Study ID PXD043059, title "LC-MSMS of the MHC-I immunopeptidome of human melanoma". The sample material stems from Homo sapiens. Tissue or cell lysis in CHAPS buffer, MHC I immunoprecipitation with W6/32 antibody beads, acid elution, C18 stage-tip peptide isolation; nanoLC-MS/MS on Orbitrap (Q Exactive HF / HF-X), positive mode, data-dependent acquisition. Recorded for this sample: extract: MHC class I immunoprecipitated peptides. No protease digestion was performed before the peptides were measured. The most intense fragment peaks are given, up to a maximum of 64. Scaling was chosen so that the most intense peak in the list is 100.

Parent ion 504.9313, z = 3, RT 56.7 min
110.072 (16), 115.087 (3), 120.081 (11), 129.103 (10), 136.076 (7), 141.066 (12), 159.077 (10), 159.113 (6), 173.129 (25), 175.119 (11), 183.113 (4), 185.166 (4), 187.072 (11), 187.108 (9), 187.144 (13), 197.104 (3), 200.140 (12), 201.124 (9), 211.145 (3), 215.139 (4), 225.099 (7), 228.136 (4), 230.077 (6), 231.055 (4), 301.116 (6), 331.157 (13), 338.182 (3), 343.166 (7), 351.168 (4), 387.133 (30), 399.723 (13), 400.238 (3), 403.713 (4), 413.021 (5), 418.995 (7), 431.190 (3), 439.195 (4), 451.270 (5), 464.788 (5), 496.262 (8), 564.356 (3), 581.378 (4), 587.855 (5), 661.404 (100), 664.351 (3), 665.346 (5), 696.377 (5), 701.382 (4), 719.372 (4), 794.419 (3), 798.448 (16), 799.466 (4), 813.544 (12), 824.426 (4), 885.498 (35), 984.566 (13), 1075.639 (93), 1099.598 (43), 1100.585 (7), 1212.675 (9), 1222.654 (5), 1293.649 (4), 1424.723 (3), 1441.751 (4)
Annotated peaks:
661.404 y5
1099.598 y9
885.498 y7
110.072 imm. H
984.566 y8
200.140 int(NI-CO)
187.072 b2
175.119 y1
159.077 a2
1212.675 y10
187.108 int(VS)
225.099 int(SH)
136.076 imm. Y
301.116 b3
159.113 int(VS-CO)
230.077 int(DN)
451.270 y3
1441.751 y12
439.195 int(DVSH)
228.136 int(NI)
338.182 y2
564.356 y4
1424.723 y12-NH3
211.145 int(PI)
197.104 int(SH-CO)
Call: ADNIDVSHPIIYR - high
Backbone bonds with an ion: 11 of 12
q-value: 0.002
Order not fixed by the main ion series: S7-H8